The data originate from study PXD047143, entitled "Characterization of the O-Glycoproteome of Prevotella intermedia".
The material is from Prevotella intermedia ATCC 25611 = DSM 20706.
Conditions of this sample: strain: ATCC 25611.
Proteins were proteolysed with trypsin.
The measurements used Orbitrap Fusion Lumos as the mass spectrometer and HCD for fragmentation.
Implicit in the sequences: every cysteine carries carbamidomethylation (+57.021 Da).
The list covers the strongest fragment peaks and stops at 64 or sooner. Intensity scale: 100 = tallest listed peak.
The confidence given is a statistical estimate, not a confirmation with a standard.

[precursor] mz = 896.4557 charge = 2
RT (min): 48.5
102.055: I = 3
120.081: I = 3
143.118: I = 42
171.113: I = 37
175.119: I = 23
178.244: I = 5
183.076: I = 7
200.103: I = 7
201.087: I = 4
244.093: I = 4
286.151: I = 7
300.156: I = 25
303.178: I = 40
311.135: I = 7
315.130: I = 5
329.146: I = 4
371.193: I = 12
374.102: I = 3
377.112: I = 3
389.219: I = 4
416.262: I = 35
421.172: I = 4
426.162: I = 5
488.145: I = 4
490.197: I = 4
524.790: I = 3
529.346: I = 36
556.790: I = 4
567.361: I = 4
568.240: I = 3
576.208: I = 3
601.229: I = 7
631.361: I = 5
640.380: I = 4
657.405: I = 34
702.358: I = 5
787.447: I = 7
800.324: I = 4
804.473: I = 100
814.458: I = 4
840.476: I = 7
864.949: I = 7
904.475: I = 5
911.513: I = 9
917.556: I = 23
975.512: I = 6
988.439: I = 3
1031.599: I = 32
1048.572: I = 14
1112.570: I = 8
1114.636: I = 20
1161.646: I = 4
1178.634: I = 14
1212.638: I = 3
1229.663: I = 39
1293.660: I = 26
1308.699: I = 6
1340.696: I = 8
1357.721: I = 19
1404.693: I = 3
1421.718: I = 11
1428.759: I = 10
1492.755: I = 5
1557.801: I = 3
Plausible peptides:
#1 GIEAQDM(ox)NIFQLIQR	99%
Modifications: oxidation on M7 | Chemical formula: C77H126N22O25S | Monoisotopic mass: 1790.8985 Da | Mass error: -0.9 ppm | Share of listed intensity explained: 83% | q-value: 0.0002 | Protein match: GTPase Der (der, A0A0S3ULG1) | Taxon: Prevotella intermedia | Residues whose order the peaks leave open: G1-I2
Peaks accounted for:
- y1, 175.119
- y2, 303.178
- y3, 416.262
- y4, 529.346
- y5, 657.405
- y6, 804.473
- y7, 917.556
- y8, 1031.599
- y9, 1178.634
- y10, 1293.660
- y11, 1421.718
- y12, 1492.755
- b2, 171.113
- b3, 300.156
- b4, 371.193
- b9, 988.439
- y2-NH3, 286.151
- y5-NH3, 640.380
- y6-NH3, 787.447
- y9-CH4SO, 1114.636
- y10-CH4SO, 1229.663
- y11-CH4SO, 1357.721
- y11-NH3, 1404.693
- y11-H2O^2, 702.358
- y12-CH4SO, 1428.759
- y13-CH4SO, 1557.801
- a2, 143.118
- int(EA-H2O), 183.076
- int(AQ), 200.103
- int(EA), 201.087
- int(QD), 244.093
- int(EAQ-H2O), 311.135
- int(AQD), 315.130
- int(EAQ), 329.146
- int(DM(ox)N), 377.112
- int(IFQ), 389.219
- int(DM(ox)NI), 490.197
- immonium E, 102.055
- immonium F, 120.081